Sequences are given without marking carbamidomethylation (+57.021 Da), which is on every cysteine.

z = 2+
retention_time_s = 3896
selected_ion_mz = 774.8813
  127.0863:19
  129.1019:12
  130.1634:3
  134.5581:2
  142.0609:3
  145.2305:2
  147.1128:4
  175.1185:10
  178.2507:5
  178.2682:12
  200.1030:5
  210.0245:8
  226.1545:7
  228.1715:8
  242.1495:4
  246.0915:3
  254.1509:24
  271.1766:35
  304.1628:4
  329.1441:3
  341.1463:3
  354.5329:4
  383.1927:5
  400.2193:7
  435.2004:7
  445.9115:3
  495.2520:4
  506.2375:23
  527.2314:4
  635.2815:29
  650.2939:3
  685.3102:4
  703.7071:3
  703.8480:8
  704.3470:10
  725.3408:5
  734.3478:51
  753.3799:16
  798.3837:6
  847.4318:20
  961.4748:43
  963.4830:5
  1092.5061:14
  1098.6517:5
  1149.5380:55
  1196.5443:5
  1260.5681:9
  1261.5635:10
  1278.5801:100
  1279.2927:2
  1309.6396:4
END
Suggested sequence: VK[+43.0058]EGMNIVEAMER
Probability correct: 80%
Lower-ranked matches: [+43.0058]-VKEGMNIVEAMER, 5%
Protein: Peptidyl-prolyl cis-trans isomerase A (Ppia, P17742)
Position in protein: 132-144
Neutral mass: 1547.748 Da
Fragment ions, taking the likeliest candidate:
mz,ion
175.1185,y1
246.0915,internal-MN
254.1509,b2-NH3
271.1766,b2
304.1628,y2
383.1927,b3-NH3
400.2193,b3
435.2004,y3
506.2375,y4
635.2815,y5
725.3408,y12²⁺
734.3478,y6
798.3837,b7-NH3
847.4318,y7
961.4748,y8
1092.5061,y9
1149.5380,y10
1260.5681,y11-H2O
1261.5635,y11-NH3
1278.5801,y11

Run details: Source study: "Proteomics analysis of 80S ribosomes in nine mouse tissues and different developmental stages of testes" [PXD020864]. The sample was taken from Mus musculus. Sample conditions: material: brain; time: adult; extract: 80S ribosome (monosome) proteins. The protein sample was treated with trypsin for digestion. These are HCD spectra acquired on Orbitrap Fusion Lumos.